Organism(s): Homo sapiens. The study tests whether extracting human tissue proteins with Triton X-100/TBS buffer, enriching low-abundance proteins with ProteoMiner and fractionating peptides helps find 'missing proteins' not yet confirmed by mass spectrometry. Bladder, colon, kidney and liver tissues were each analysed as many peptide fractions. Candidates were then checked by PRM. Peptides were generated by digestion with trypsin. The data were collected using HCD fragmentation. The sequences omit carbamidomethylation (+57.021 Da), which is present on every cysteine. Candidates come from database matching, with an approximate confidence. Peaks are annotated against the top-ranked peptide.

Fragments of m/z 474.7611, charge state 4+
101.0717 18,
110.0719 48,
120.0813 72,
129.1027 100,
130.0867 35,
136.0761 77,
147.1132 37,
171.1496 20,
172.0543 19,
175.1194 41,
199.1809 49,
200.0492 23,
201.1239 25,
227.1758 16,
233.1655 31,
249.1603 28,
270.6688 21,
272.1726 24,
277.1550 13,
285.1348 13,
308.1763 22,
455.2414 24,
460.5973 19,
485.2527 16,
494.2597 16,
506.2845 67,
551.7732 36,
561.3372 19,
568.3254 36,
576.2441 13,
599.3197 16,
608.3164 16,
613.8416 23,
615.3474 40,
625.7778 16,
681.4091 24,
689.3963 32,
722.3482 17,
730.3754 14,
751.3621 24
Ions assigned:
- y1+, 147.11
- y5+, 615.35
- y5++, 308.18
- y6+, 730.38
- y8++, 494.26
- y9++, 551.77
- y10++, 608.32
- b4+, 455.24
- b5+, 568.33
- b6+, 681.41
- y1-H2O+, 129.10
- y1-NH3+, 130.09
- y8-H2O++, 485.25
- a2+, 233.17
- int IL-CO, 199.18
- int IL, 227.18
- int FH, 285.13
- Imm-H, 110.07
- Imm-F, 120.08
Possible identities:
1. IFHGILIDEKDPNKEK (99%)
Molecular formula: C86H138N22O26 | Theoretical neutral mass: 1895.0153 Da | Matched intensity: 54% | Protein: Tyrosine-protein kinase RYK (RYK, P34925) | Species: Homo sapiens | Neutral mass: 1895.015 Da